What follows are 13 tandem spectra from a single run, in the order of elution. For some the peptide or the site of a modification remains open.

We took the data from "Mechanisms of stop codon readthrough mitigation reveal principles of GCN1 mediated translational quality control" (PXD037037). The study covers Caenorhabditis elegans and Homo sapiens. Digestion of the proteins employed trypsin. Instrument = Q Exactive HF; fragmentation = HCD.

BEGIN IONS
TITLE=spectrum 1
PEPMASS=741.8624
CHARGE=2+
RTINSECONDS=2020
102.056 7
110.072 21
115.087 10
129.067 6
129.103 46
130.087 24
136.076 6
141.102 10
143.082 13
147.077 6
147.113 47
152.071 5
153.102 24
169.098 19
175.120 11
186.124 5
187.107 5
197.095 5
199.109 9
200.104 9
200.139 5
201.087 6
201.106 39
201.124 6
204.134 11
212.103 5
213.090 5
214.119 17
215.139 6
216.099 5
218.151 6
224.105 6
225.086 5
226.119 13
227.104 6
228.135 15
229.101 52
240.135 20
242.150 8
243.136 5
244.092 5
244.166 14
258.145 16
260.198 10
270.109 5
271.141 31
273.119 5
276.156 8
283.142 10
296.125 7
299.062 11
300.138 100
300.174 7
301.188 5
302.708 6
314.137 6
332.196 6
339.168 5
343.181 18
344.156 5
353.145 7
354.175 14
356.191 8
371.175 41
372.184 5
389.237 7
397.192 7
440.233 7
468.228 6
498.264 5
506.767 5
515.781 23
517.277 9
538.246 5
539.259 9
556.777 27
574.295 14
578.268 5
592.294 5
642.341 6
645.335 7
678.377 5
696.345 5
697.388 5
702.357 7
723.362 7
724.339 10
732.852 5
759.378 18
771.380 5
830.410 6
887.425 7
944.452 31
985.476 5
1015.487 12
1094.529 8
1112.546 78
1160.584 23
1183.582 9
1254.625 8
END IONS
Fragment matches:
115.09	internal AA-CO
129.07	internal AG
129.10	y1-H2O
130.09	y1-NH3
141.10	internal AP-CO
143.08	internal AA
147.11	y1
169.10	internal AP
186.12	y2-H2O
187.11	y2-NH3
201.11	a2
204.13	y2
226.12	internal PAG
229.10	b2
240.14	internal AAP
258.15	y3-NH3
283.14	internal PAGG
300.14	b3
332.20	y4
343.18	a4
354.18	internal PAGGA
371.18	b4
372.18	y5-NH3
440.23	a5
468.23	b5
517.28	y7
539.26	b6
556.78	y16(2+)
574.30	y8
578.27	b7-H2O
592.29	y17(2+)
645.34	y9
702.36	y10
724.34	b9
732.85	precursor-H2O(2+)
759.38	y11
830.41	y12
887.43	y13
944.45	y14
1015.49	y15
1112.55	y16
1183.58	y17
1254.63	y18
ID: PMAAPAGGAGGAGGAGGAGK, probability 0.99
Modifications: none
Precursor neutral mass: 1481.710 Da
Residues whose order the peaks leave open: P1-M2, G14-G16, G17-A18

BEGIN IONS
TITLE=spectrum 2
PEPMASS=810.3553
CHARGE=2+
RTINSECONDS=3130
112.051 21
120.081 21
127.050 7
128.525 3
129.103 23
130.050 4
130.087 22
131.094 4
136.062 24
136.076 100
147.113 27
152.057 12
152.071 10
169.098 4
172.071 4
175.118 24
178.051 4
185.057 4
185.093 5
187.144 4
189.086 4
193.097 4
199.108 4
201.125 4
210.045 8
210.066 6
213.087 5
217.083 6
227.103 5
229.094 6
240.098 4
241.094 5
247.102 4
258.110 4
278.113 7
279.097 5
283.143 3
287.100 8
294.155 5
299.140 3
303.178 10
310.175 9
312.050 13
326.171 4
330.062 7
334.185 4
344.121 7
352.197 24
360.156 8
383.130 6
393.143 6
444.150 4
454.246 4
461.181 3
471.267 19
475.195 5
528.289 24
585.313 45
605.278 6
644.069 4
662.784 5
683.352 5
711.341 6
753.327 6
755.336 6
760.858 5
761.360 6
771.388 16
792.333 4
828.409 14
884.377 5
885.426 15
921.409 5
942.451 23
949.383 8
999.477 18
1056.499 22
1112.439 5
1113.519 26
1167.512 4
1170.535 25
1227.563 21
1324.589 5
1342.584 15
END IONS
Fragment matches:
136.08	immonium Y
169.10	internal PA
172.07	internal GGG
175.12	y1
229.09	internal GGGG
278.11	b3
279.10	internal YN[+0.9840]
287.10	internal N[+0.9840]GGG
303.18	y2
393.14	b4
454.25	y4-NH3
471.27	y4
528.29	y5
585.31	y6
753.33	y17(2+)
771.39	y7
828.41	y8
885.43	y9
942.45	y10
999.48	y11
1056.50	y12
1113.52	y13
1170.54	y14
1227.56	y15
1342.58	y16
ID: GGYN[+0.9840]GGGGGGGGWGGPAQR, probability 0.99
Modifications: deamidation on N4
Precursor neutral mass: 1618.696 Da
Residues whose order the peaks leave open: P16-A17

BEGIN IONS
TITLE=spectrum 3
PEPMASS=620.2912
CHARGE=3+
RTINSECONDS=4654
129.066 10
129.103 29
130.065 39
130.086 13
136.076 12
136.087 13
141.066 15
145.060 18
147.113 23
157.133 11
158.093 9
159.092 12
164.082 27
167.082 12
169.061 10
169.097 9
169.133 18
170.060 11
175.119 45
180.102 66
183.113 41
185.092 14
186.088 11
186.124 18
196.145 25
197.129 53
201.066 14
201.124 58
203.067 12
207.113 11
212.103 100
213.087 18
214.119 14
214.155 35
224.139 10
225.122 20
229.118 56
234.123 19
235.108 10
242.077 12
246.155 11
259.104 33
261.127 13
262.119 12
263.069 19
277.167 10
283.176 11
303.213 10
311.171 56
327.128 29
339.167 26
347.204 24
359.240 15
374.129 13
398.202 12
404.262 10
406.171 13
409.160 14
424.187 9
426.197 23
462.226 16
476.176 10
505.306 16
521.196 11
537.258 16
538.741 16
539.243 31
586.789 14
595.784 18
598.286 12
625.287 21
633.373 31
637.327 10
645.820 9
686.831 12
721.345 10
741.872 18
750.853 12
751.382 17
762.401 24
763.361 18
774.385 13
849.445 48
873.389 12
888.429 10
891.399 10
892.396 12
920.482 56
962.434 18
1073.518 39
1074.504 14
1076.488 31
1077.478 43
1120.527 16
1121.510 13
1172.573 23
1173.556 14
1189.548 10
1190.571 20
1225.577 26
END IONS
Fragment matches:
129.10	y1-H2O
130.09	y1-NH3
147.11	y1
159.09	immonium W
201.12	a2
229.12	b2
259.10	internal SGN
303.21	y2
374.13	internal DSGN
404.26	y3
406.17	internal SGNF
505.31	y4
633.37	y5
686.83	y11(2+)
762.40	y6
763.36	y13-H2O(2+)
849.45	y7
873.39	y15(2+)
920.48	y8
1120.53	y9-H2O
1121.51	y9-NH3
1225.58	y10
ID: LDSGNFSW[+31.9898]ASEQTTRK, probability 0.90
Modifications: dioxidation on W8
Precursor neutral mass: 1857.852 Da
Residues whose order the peaks leave open: S3-N5, S7-W8

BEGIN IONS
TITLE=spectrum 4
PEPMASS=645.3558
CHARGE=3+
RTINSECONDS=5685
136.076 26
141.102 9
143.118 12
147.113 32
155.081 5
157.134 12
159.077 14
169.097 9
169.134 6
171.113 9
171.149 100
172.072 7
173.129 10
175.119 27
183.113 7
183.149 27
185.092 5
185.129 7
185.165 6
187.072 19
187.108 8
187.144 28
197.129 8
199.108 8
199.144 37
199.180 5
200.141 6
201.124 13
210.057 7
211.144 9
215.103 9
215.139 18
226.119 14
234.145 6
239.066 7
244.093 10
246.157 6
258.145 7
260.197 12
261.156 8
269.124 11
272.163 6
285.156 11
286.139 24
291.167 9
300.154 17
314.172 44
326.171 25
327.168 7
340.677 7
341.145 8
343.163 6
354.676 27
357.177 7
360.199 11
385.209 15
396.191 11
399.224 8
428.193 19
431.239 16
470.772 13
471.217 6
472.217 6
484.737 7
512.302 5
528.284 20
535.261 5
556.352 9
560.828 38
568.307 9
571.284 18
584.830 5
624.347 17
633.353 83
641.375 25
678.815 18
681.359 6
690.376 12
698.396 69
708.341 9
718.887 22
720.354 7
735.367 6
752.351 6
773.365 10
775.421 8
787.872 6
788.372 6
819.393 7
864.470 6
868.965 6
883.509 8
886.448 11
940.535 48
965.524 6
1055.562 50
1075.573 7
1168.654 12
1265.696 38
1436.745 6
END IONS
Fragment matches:
143.12	internal LG-CO
155.08	internal GP
157.13	internal AL-CO
159.08	internal DA-CO
171.11	internal LG
171.15	a2
172.07	internal GN
175.12	y1
183.15	internal PI-CO
185.13	internal AL
187.07	internal DA
187.11	internal VD-CO
199.14	b2
211.14	internal PI
215.10	internal VD
246.16	y2
269.12	internal GNP
285.16	internal LGN
286.14	internal VDA
300.15	internal DAL
314.17	b3
326.17	internal PID
357.18	internal DALG
360.20	y3
385.21	b4
399.22	internal VDAL
431.24	y4
470.77	y9(2+)
528.28	y10(2+)
568.31	internal PIDGK[+57.0215]
584.83	y11(2+)
624.35	y6-NH3
633.35	y12(2+)
641.38	y6
690.38	y13(2+)
698.40	y7
718.89	y14(2+)
775.42	y15(2+)
883.51	y8
940.54	y9
1055.56	y10
1168.65	y11
1265.70	y12
ID: VVDALGNPIDGK[+57.0215]GPIANAR, probability 0.90
Modifications: carbamidomethylation on K12
Precursor neutral mass: 1933.046 Da
Residues whose order the peaks leave open: P14-I15

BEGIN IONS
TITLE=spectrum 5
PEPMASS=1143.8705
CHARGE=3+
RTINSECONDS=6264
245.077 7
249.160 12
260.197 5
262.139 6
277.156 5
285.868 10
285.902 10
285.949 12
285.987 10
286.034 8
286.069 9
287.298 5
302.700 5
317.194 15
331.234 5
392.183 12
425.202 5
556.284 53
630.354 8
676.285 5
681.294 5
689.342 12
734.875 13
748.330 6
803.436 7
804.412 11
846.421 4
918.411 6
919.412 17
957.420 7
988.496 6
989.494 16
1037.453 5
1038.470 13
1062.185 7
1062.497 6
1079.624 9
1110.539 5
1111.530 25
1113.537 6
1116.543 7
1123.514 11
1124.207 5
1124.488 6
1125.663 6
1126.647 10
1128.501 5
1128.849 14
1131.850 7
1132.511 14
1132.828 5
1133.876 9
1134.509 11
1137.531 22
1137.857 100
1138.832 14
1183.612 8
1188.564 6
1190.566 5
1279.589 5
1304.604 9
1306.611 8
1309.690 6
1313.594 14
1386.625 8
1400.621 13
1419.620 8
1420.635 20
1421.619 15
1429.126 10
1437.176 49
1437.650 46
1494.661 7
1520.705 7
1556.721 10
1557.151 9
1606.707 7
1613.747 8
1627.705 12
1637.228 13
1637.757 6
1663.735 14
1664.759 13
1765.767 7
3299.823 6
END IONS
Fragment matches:
317.19	y3
556.28	b5
630.35	y6
734.88	y13(2+)
804.41	b7
846.42	y8
1123.51	b19(2+)
1132.51	b10
1137.53	precursor-H2O(3+)
1137.86	precursor-NH3(3+)
1183.61	y11
1304.60	y23-NH3(2+)
1386.63	y24(2+)
1437.18	y25(2+)
1494.66	y26(2+)
1556.72	b27(2+)
ID: RANVDTFPAC[+57.0215]VHMMSNEREHLSSEALEAAR with an M+1 precursor, probability 0.55 or RANVDTFPAC[+57.0215]VHMMSN[+0.9840]EREHLSSEALEAAR, probability 0.35
Either deamidation, or the instrument picked a heavier isotope.
Precursor neutral mass: 3428.590 Da (M+1 peak)

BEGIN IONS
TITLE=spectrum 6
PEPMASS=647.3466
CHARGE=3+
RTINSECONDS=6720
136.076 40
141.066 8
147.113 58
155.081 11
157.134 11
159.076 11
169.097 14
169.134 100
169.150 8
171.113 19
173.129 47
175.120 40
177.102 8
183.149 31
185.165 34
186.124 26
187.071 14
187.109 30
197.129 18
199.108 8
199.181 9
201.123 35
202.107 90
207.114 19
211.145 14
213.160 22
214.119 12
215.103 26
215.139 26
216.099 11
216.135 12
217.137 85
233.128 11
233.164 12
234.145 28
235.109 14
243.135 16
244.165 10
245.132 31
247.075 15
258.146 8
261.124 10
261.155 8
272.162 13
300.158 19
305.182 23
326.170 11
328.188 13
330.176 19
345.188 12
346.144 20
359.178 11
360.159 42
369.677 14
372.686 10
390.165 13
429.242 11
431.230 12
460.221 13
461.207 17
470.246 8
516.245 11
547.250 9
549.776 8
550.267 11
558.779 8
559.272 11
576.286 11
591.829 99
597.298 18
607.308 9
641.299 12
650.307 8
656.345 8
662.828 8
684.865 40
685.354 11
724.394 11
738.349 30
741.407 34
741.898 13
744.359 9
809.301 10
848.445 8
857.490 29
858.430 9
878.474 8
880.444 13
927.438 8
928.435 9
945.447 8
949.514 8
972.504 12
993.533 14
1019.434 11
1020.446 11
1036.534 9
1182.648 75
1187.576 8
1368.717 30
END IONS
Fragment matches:
147.11	y1
201.12	y4-NH3(2+)
216.14	y2-H2O
217.14	a2
234.15	y2
245.13	b2
272.16	internal IAS
300.16	internal IGE
305.18	y3
326.17	internal PID
328.19	internal N[+0.9840]VI
346.14	internal MN[+0.9840]V
360.16	b3
429.24	y8(2+)
591.83	y11(2+)
656.35	y12(2+)
684.87	y13(2+)
741.41	y14(2+)
848.45	y16(2+)
857.49	y8
972.50	y9
1182.65	y11
1368.72	y13
ID: IMN[+0.9840]VIGEPIDERGPIASK, probability 0.98
Modifications: deamidation on N3
Precursor neutral mass: 1939.018 Da
Residues whose order the peaks leave open: I1-M2, P8-I9, E11-I15

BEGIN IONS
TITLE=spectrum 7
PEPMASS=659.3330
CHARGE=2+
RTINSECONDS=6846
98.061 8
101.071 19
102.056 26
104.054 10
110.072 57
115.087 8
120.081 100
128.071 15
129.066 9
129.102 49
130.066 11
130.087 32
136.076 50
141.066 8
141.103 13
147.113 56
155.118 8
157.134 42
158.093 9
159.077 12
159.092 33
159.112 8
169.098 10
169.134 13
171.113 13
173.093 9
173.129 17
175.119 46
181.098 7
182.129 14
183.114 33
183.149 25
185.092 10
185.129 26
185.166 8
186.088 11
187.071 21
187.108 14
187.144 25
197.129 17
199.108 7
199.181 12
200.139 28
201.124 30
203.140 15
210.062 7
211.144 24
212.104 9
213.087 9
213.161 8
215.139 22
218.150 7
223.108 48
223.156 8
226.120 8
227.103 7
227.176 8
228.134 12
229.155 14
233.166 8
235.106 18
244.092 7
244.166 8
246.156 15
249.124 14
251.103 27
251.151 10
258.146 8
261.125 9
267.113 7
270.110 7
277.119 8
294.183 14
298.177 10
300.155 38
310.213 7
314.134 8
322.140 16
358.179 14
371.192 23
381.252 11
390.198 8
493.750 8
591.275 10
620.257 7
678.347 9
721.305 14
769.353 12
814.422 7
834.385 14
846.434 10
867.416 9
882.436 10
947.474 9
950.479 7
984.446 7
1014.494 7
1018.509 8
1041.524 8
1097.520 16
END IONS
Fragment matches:
102.06	immonium E
129.10	y1-H2O
130.09	y1-NH3
147.11	y1
159.08	a2
187.07	b2
258.15	y2-H2O
300.16	b3
371.19	b4
390.20	y3
620.26	y5
721.31	y6
834.39	y7
947.47	y8
1018.51	y9
ID: DALALLTDN[+0.9840]NEK, probability 0.90
Modifications: deamidation on N9
Precursor neutral mass: 1316.651 Da
Residues whose order the peaks leave open: D1-A2, D8-N9, N10-E11

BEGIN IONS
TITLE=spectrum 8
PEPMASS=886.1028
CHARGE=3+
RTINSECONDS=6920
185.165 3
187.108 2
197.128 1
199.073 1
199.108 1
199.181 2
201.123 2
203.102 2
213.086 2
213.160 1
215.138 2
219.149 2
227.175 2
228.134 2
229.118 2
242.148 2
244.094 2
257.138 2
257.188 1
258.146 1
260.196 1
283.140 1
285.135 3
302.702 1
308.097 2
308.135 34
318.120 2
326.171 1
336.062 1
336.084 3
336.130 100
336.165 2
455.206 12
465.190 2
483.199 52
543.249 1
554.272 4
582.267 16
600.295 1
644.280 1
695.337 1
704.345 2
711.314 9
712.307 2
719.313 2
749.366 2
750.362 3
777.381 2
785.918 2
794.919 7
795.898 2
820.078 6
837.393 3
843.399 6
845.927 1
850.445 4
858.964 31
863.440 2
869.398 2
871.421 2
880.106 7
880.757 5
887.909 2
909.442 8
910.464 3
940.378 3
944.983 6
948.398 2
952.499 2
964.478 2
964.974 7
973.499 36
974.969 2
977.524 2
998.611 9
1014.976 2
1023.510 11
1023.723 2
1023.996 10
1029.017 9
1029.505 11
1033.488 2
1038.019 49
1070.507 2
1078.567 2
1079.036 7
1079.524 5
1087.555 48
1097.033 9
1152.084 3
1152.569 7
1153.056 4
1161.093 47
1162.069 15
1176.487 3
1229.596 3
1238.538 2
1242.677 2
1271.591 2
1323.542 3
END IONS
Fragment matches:
199.07	b2
199.18	internal LL-CO
201.12	internal VE-CO
227.18	internal LL
228.13	internal IN
229.12	internal VE
242.15	internal QI
244.09	internal DQ
257.14	internal HF-CO
285.14	internal HF
308.14	a3
318.12	b3-H2O
336.13	b3
455.21	a4
465.19	b4-H2O
483.20	b4
554.27	a5
582.27	b5
711.31	b6
820.08	y21(3+)
850.45	y14-NH3(2+)
858.96	y14(2+)
880.11	precursor-H2O(3+)
940.38	b9
944.98	y16(2+)
964.48	y17-H2O(2+)
964.97	y17-NH3(2+)
973.50	y17(2+)
998.61	y8
1029.02	y18-H2O(2+)
1029.51	y18-NH3(2+)
1038.02	y18(2+)
1079.04	y19-NH3(2+)
1087.56	y19(2+)
1152.08	y20-H2O(2+)
1152.57	y20-NH3(2+)
1161.09	y20(2+)
1229.60	y21(2+)
1242.68	y10
ID: TN[-17.0265]HFVEGGDFGNREDQINNLLRK, probability 0.40
Precursor neutral mass: 2655.287 Da

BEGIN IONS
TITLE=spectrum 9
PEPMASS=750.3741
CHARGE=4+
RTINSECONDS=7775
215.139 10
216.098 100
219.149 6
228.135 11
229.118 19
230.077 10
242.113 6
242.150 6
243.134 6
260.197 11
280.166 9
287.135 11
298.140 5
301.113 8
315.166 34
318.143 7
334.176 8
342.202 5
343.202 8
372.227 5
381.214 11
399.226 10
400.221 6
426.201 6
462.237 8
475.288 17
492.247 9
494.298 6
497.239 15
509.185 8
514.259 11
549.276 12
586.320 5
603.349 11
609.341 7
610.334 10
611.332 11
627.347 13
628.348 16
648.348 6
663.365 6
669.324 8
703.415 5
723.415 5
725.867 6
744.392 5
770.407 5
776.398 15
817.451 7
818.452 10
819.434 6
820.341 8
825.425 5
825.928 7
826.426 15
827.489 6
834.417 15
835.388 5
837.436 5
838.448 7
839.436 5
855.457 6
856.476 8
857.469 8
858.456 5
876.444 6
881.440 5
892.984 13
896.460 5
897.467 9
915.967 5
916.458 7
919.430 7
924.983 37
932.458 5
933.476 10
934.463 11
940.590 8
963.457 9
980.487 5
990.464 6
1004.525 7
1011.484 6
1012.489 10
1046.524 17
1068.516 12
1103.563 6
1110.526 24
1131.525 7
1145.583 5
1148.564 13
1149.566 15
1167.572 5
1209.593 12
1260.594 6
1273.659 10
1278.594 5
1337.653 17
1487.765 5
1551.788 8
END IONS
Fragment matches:
216.10	b2
298.14	b3-NH3
301.11	internal ADN
315.17	b3
334.18	internal VFS
399.23	internal PTVT
462.24	b4
492.25	y4
549.28	b5
648.35	y5
669.32	y11(2+)
725.87	y12(2+)
744.39	y13-CH4SO(2+)
776.40	y13(2+)
825.93	y14(2+)
826.43	y14(2+) iso1
834.42	y7
876.44	y15(2+)
892.98	y16-CH4SO(2+)
915.97	y16-H2O(2+)
916.46	y16-NH3(2+)
924.98	y16(2+)
963.46	y8
980.49	y17-NH3(2+)
1046.52	y9-CH4SO
1103.56	y19(2+)
1110.53	y9
1131.53	b11-H2O
1209.59	y10
1273.66	y11-CH4SO
1337.65	y11
1551.79	y13
ID: SQVFSTAADNQPTVTIQVFEGERPM[+15.9949]TK with an M+1 precursor, probability 0.80 or SQVFSTAADNQPTVTIQVFEGERP[+15.9949]MTK with an M+1 precursor, probability 0.15
The site of the modification is ambiguous.
Precursor neutral mass: 2997.467 Da (M+1 peak)

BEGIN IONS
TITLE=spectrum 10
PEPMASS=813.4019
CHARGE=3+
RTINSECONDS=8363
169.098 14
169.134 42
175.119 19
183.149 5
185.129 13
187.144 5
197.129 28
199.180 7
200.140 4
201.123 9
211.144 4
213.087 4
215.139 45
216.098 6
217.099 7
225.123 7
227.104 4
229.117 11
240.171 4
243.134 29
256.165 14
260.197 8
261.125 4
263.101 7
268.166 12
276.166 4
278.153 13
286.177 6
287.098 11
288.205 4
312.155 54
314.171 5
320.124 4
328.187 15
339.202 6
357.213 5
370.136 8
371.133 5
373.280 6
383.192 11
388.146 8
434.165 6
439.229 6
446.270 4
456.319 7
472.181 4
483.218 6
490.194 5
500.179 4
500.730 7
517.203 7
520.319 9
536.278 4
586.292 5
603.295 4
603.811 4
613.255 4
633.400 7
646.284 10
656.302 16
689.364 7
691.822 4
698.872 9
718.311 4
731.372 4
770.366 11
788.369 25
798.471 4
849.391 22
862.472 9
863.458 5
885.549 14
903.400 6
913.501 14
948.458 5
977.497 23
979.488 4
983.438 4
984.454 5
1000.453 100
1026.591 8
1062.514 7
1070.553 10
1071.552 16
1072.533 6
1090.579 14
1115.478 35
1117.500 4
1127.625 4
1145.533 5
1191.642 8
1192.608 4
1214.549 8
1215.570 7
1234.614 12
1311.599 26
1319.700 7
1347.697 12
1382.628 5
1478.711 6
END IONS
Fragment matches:
175.12	y1
185.13	b2
256.17	b3
288.21	y2
446.27	y4
689.36	y6
849.39	y7
948.46	y8
984.45	y18(2+)
1062.51	y9
1145.53	y10-CH4SO
ID: LAALTPGFTGADIM[+15.9949]NVC[+57.0215]NESAIR with an M+1 precursor, probability 0.55 or LAALTP[+15.9949]GFTGADIMNVC[+57.0215]NESAIR with an M+1 precursor, probability 0.35
The site of the modification is ambiguous.
Precursor neutral mass: 2437.184 Da (M+1 peak)

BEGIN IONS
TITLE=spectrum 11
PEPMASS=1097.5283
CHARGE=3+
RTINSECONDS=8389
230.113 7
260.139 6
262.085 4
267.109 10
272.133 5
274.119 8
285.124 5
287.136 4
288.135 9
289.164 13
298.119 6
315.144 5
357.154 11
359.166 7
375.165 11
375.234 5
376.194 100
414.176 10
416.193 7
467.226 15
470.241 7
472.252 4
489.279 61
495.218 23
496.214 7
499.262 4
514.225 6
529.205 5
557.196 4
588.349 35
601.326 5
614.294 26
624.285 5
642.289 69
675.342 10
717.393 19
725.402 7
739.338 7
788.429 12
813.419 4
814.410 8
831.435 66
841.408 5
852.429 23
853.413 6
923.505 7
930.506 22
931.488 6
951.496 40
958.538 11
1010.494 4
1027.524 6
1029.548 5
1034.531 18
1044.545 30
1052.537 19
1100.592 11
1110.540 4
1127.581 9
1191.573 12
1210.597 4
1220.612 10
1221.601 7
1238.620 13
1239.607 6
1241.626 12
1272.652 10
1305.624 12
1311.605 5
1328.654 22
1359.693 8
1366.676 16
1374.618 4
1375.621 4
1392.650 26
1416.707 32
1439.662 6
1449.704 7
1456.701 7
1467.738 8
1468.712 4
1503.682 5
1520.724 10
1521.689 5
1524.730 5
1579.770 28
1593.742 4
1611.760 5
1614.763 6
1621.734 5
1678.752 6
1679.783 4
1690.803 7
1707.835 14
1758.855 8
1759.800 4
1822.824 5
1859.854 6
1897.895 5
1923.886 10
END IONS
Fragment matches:
230.11	internal QT
260.14	internal TW-CO
262.09	internal NM[+15.9949]
267.11	internal EH
272.13	y2-NH3
287.14	internal QTG
288.14	internal TW
289.16	y2
315.14	internal WQ
359.17	y3-NH3
376.19	y3
414.18	internal EHF
416.19	internal TWQ
467.23	a4
472.25	y4-NH3
489.28	y4
495.22	b4
529.21	internal DEHF
588.35	y5
614.29	a5
624.29	b5-H2O
642.29	b5
675.34	b11-NH3(2+)
717.39	y6
725.40	internal PLVTWQ
739.34	b6
813.42	y7-H2O
814.41	y7-NH3
831.44	y7
852.43	b7
923.51	a8
930.51	y8
951.50	b8
1027.52	y9-NH3
1034.53	b9-H2O
1044.55	y9
1052.54	b9
1127.58	y10-CH4SO
1191.57	y10
1220.61	b10-H2O
1238.62	b10
1241.63	y11-CH4SO
1305.62	y11
1328.65	y12-CH4SO
1366.68	b11
1374.62	y12-H2O
1375.62	y12-NH3
1392.65	y12
1449.70	b12-H2O
1467.74	b12
1503.68	y13-NH3
1520.72	y13
1524.73	b13
1593.74	b14-H2O
1611.76	b14
1621.73	y14
1678.75	y15
1822.82	y17
1897.90	b17
1923.89	y18
ID: LDEHFPLVTWQTGSGTQSNM[+15.9949]NVNEVISNR with an M+1 precursor, probability 0.99
Modifications: oxidation on M20
Precursor neutral mass: 3289.563 Da (M+1 peak)
Residues whose order the peaks leave open: L1-H4, N28-R29

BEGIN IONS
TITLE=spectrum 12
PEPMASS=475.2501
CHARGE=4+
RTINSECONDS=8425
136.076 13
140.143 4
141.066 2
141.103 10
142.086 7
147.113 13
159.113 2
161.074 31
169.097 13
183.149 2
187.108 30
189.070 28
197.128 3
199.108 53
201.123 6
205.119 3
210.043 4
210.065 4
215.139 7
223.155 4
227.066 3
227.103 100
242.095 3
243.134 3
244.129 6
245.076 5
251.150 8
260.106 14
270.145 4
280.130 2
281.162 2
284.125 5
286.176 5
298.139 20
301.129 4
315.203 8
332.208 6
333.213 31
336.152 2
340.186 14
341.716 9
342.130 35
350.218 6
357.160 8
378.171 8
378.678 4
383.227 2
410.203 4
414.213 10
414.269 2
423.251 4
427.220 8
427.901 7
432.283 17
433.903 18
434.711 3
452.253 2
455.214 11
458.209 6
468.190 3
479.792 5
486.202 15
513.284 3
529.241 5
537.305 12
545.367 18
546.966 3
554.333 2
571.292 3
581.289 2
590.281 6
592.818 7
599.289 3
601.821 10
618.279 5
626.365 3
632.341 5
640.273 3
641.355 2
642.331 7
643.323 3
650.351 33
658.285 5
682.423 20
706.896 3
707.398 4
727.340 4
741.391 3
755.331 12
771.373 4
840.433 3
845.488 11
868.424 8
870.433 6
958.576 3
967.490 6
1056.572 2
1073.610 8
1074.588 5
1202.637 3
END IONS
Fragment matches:
136.08	immonium Y
147.11	y1
161.07	a2
189.07	b2
242.10	b3-H2O
260.11	b3
280.13	internal APE-H2O
298.14	internal APE
315.20	y2-H2O
333.21	y2
340.19	internal PEL
341.72	y5(2+)
342.13	internal PED
350.22	internal HLV
357.16	b4
414.21	internal LYH
414.27	y3-H2O
423.25	y6(2+)
432.28	y3
433.90	y10(3+)
455.21	internal LPED
458.21	a5
468.19	b5-H2O
479.79	y7(2+)
486.20	b5
513.28	internal YHLV
529.24	internal DLYH
537.31	y8(2+)
545.37	y4
546.97	y13(3+)
571.29	a6
592.82	y9-H2O(2+)
599.29	b6
601.82	y9(2+)
618.28	internal PEDLY
641.36	y10-H2O(2+)
650.35	y10(2+)
682.42	y5
706.90	y11(2+)
707.40	y11(2+) iso1
755.33	internal PEDLYH
845.49	y6
958.58	y7
1056.57	y8-NH3
1073.61	y8
1202.64	y9
ID: GMAPELPEDLYHLVK[+58.0055]K, probability 0.65 or GMAPELPEDLYHLVKK[+58.0055], probability 0.10
The site of the modification is ambiguous.
Precursor neutral mass: 1896.971 Da

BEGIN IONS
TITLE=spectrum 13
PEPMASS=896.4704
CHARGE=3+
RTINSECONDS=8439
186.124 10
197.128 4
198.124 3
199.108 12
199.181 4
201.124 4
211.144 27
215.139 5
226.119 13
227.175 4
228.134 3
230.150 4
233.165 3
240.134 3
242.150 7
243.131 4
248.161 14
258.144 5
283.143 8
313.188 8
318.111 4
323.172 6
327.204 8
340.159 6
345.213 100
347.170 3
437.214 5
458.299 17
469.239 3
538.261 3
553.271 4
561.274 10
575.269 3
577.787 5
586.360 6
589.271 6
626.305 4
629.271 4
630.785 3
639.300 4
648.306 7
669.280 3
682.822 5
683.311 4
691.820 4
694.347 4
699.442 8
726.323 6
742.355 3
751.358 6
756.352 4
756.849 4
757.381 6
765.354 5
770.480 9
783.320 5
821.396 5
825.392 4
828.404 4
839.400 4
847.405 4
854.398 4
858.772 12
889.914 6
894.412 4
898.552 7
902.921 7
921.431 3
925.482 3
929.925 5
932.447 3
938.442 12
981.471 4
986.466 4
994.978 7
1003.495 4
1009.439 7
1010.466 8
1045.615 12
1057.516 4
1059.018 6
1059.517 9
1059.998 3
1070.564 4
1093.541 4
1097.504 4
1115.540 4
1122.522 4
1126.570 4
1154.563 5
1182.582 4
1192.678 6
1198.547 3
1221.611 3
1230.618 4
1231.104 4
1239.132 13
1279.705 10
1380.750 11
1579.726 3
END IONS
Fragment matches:
198.12	internal PQ-CO
199.11	internal PT
211.14	b2
226.12	internal PQ
230.15	y2-H2O
242.15	internal LQ
248.16	y2
313.19	internal QAL
323.17	internal PPQ
327.20	y3-H2O
340.16	internal PQN
345.21	y3
347.17	internal FQA
437.21	internal PPQN
458.30	y4
469.24	internal GPEK[+57.0215]
538.26	internal PPQNT
586.36	y5
629.27	internal PQNTGM
699.44	y6
770.48	y7
821.40	b8-H2O
839.40	b8
858.77	y23(3+)
898.55	y8
986.47	b18-NH3(2+)
994.98	b18(2+)
1045.62	y9
1115.54	b20(2+)
1122.52	b11
1126.57	y20(2+)
1192.68	y10
1230.62	y22-NH3(2+)
1239.13	y22(2+)
1279.71	y11
1380.75	y12
ID: LPPQNTGMGPEK[+57.0215]TSFFQALQIPTK, probability 0.70
Precursor neutral mass: 2686.389 Da